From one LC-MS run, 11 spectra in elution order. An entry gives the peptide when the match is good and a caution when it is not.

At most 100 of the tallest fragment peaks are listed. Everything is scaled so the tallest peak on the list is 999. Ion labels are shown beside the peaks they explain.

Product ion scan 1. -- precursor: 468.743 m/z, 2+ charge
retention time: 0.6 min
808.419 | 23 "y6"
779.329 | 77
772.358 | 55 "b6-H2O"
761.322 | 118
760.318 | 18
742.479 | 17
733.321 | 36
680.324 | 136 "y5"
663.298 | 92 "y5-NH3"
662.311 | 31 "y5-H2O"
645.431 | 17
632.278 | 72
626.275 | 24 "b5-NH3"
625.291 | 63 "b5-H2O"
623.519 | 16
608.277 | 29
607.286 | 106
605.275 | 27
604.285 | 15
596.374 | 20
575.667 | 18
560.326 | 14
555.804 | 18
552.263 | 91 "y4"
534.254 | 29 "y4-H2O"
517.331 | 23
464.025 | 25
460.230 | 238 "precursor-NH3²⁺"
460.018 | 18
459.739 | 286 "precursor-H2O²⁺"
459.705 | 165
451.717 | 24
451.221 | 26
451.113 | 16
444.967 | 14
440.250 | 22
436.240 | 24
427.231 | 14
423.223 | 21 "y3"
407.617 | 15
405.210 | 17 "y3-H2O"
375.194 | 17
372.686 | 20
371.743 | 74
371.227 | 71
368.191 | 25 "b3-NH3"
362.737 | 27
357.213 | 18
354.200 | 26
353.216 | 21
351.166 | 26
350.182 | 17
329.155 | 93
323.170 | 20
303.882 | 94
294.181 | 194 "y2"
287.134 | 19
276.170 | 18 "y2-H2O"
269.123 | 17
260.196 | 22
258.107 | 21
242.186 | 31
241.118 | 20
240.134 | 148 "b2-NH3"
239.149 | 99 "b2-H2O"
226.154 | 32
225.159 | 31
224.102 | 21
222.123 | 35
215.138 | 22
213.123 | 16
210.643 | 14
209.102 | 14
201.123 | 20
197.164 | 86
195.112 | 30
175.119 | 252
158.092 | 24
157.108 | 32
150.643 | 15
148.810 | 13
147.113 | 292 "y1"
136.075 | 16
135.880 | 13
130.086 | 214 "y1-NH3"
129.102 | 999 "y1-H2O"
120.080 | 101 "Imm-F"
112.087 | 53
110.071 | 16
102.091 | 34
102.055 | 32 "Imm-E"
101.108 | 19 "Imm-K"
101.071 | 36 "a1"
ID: QKQEEFK [98%]
Molecular formula: C41H65N11O14
Residues whose order the peaks leave open: none

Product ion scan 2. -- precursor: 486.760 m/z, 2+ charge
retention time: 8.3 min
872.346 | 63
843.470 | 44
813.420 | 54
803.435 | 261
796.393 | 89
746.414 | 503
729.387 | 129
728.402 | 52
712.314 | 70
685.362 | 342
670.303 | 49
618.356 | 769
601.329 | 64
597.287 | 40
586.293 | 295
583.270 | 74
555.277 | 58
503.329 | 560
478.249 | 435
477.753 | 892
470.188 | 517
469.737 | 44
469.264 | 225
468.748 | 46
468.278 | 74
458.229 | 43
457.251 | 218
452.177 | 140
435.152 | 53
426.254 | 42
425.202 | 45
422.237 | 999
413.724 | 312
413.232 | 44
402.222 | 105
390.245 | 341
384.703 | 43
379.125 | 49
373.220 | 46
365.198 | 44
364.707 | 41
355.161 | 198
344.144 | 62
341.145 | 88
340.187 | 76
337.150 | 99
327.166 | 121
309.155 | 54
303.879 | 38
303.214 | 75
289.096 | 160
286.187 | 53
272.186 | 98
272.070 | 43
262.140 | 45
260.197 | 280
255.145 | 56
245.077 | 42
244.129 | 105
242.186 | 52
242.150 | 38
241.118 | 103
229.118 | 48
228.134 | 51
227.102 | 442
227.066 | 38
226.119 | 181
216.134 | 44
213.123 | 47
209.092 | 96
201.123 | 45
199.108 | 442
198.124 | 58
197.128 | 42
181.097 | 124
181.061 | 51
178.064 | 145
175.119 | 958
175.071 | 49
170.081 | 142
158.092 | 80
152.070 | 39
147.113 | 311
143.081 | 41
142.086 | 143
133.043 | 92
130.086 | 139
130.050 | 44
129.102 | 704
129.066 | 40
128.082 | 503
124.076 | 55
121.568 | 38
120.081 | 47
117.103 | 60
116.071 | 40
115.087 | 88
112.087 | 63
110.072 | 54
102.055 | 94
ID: unidentified

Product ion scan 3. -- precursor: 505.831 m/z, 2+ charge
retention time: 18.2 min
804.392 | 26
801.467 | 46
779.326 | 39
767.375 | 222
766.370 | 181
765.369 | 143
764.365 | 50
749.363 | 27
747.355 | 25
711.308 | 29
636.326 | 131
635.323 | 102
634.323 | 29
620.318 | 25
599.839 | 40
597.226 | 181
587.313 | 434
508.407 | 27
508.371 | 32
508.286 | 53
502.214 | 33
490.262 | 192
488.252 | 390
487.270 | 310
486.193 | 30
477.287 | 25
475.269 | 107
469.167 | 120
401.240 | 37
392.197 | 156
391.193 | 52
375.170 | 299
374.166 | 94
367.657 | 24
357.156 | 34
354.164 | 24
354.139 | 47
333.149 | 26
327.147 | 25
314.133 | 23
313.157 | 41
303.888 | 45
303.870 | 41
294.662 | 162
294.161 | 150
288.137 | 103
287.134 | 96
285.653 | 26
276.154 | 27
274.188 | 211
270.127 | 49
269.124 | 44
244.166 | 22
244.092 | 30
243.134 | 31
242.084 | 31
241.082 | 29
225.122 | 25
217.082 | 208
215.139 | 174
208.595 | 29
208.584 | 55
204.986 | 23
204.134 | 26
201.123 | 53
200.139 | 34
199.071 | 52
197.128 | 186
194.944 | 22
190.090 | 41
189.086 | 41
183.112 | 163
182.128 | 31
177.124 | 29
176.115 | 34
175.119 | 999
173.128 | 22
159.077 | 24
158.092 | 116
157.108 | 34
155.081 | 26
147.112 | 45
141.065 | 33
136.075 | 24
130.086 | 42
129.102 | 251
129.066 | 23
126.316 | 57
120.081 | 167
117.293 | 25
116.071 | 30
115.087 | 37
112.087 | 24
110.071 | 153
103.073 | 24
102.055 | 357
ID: no peptide assigned

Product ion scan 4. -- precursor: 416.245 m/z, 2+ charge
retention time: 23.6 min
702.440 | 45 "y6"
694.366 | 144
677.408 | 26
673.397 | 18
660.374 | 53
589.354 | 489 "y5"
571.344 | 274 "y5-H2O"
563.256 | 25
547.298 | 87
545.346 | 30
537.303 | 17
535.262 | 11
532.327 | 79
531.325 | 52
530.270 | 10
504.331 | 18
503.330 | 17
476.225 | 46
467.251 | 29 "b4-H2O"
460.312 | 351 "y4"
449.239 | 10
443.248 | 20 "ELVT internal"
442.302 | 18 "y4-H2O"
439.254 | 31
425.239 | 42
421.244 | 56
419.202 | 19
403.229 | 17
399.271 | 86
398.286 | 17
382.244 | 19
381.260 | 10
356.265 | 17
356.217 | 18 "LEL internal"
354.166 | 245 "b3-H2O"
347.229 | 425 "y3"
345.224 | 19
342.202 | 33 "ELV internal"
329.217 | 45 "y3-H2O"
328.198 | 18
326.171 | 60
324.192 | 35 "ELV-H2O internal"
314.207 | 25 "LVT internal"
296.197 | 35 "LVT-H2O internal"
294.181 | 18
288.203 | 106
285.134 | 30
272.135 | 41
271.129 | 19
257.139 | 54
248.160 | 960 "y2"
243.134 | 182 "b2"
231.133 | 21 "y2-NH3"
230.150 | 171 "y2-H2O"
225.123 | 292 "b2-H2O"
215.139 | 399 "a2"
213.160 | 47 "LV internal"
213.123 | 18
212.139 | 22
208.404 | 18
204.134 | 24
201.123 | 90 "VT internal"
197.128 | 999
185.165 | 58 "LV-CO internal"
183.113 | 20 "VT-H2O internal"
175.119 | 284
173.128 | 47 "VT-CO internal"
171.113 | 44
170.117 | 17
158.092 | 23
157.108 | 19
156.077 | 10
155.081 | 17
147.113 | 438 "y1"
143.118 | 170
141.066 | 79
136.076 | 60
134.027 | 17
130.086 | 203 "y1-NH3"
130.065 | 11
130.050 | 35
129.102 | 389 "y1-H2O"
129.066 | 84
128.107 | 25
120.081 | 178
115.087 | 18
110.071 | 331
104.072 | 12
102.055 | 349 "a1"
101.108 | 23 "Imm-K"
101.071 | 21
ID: ELELVTK [95%]
Molecular formula: C37H66N8O13
Residues whose order the peaks leave open: none

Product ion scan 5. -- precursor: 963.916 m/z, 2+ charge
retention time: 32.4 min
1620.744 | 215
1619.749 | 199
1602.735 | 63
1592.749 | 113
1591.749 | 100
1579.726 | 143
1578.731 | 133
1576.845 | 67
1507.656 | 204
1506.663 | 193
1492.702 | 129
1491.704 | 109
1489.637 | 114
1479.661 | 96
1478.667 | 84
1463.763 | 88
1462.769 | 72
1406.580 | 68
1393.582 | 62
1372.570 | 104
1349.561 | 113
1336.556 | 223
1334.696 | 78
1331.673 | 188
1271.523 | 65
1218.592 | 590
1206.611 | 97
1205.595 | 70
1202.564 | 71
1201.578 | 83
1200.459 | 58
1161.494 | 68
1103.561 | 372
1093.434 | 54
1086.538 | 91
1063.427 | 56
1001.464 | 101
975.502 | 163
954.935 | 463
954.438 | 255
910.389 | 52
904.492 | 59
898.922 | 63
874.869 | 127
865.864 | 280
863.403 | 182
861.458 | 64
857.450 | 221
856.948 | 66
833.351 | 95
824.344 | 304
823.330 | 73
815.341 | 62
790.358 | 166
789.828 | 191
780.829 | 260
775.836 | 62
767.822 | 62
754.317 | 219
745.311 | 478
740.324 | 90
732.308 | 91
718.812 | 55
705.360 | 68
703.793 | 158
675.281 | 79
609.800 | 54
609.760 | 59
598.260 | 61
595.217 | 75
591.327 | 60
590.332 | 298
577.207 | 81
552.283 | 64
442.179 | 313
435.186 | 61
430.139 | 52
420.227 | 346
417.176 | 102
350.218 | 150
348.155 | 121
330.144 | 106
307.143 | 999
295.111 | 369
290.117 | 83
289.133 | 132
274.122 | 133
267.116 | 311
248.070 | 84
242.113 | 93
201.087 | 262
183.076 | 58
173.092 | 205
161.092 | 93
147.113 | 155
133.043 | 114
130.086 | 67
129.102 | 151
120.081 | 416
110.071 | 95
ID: unassigned
A peptide near this m/z would explain some peaks: EAFSC(+57.02)IDQNRDGIIC(+57.02)K (2+, m/z 963.45): y1 147.113, b2 201.087, y2 307.143, b3 348.155, y3 420.227, b4 435.186, y5 590.332, b5 595.217, y6 705.360, b7 823.330, y7 861.458, y8 975.502, y9 1103.561, y10 1218.592, y11 1331.673, b11 1336.556, b12 1393.582, y12 1491.704, b13 1506.663, y13 1578.731, b14 1619.749

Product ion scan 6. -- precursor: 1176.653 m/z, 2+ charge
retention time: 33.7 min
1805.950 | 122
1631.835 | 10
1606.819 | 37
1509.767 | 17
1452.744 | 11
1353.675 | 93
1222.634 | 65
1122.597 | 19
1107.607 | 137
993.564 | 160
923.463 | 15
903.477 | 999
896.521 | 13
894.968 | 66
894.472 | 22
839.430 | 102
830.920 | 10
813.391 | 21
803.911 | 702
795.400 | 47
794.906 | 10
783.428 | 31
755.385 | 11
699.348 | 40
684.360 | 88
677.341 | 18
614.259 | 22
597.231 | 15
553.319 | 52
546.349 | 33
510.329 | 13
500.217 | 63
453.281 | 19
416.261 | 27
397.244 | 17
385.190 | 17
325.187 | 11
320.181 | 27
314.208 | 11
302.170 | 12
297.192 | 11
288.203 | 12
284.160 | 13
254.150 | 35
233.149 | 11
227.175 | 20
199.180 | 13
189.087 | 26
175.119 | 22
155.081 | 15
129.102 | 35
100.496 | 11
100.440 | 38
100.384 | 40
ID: unassigned

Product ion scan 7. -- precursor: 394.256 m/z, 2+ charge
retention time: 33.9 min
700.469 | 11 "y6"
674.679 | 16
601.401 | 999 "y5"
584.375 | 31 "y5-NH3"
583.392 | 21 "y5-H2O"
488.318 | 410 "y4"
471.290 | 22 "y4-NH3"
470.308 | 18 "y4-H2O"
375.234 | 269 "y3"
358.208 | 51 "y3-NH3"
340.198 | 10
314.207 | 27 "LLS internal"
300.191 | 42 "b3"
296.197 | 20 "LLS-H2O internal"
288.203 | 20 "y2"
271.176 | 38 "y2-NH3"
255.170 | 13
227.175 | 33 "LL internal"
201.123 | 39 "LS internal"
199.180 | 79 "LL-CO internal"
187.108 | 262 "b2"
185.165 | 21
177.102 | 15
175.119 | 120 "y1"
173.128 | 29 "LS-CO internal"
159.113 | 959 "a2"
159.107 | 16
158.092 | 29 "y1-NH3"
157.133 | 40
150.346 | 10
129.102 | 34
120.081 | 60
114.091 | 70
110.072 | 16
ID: SVLLSLR [95%]
Molecular formula: C35H66N10O10
Residues whose order the peaks leave open: none

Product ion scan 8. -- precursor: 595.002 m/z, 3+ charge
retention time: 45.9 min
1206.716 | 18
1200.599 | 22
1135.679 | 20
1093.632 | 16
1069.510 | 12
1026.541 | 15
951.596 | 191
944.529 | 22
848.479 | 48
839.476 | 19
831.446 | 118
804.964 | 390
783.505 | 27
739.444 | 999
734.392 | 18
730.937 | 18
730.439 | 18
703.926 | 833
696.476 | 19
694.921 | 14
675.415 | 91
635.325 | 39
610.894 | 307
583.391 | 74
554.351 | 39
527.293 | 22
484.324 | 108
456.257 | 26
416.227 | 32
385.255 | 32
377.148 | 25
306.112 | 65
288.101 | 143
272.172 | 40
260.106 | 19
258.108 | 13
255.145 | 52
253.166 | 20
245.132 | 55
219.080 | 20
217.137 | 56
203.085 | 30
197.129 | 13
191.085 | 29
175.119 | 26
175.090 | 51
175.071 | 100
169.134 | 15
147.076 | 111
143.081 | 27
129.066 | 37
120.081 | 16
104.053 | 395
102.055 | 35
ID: not identified

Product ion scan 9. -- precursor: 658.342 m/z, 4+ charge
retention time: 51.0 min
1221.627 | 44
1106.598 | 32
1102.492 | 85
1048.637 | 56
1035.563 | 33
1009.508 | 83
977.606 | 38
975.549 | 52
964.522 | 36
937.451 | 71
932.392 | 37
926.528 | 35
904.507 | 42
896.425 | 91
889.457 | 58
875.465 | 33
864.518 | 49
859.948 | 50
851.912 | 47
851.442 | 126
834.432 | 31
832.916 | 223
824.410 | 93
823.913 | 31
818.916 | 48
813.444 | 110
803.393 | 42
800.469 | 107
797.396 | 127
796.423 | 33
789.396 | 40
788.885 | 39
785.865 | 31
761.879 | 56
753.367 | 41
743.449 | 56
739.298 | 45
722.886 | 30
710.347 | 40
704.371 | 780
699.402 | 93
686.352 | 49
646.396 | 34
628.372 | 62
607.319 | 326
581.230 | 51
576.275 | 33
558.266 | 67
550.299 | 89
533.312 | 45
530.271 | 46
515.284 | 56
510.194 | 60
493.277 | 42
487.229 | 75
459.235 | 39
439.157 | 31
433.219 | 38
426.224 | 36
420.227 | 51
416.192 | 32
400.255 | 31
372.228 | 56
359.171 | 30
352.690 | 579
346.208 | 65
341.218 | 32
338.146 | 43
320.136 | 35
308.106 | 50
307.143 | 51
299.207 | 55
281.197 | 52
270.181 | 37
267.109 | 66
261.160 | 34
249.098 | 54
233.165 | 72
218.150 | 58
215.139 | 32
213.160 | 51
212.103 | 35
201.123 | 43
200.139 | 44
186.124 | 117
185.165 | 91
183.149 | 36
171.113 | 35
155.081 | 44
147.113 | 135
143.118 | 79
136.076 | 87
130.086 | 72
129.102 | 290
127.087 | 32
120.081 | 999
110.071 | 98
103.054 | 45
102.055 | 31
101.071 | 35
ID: not identified

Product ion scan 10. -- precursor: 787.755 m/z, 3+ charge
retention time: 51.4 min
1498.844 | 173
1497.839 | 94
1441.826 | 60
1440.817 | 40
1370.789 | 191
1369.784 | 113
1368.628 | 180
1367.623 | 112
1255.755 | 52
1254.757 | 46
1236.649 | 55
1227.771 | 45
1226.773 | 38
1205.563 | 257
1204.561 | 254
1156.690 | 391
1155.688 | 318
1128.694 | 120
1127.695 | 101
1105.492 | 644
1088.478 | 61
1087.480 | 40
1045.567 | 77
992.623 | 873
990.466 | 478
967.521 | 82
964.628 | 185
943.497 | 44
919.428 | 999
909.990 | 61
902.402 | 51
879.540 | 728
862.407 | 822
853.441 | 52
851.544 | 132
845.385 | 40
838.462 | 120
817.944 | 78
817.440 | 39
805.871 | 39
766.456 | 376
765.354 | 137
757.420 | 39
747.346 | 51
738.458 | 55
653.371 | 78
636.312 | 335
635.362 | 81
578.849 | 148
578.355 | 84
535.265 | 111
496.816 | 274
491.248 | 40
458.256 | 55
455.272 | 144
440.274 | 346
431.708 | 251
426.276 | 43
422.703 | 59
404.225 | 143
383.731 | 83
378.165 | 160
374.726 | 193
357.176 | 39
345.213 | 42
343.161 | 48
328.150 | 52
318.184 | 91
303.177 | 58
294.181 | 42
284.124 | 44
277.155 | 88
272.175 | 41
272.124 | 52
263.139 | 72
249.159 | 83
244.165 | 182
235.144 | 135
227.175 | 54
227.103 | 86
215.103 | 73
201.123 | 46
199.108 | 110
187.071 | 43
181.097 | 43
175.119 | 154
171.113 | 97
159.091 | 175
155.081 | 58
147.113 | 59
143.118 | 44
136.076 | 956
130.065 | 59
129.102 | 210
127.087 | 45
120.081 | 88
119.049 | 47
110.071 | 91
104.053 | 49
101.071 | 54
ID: no reliable match

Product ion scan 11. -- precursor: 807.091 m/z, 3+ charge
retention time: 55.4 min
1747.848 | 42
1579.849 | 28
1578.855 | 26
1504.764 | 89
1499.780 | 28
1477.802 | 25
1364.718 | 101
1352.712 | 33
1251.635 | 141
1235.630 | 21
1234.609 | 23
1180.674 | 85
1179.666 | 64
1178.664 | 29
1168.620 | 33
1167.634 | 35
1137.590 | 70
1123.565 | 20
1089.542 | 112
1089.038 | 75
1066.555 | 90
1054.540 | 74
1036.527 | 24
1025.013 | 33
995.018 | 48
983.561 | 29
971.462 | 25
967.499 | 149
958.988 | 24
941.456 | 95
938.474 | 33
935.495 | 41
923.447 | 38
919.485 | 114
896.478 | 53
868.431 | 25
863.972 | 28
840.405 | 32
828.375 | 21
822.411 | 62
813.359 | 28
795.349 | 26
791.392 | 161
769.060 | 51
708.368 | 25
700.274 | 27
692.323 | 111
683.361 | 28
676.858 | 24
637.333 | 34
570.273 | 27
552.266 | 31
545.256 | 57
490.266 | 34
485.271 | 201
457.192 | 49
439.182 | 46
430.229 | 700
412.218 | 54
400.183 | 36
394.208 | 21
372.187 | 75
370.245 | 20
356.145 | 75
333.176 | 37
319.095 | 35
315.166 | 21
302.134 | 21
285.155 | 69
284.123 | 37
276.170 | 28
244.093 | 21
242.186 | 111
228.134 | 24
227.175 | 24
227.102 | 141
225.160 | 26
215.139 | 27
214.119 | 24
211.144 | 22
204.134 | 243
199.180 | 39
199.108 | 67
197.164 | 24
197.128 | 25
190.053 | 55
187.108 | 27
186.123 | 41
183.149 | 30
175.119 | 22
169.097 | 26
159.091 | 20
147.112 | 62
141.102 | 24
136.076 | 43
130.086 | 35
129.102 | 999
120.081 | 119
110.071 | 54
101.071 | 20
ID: no peptide assigned

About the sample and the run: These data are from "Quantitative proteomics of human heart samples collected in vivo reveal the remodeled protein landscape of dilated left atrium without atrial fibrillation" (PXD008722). The sample under study is from Homo sapiens. Experimental condition: material: right atrium biopsy; clinical group: mitral valve regurgitation; fraction: 5. enzyme=trypsin. Run on Q Exactive, fragmented with HCD.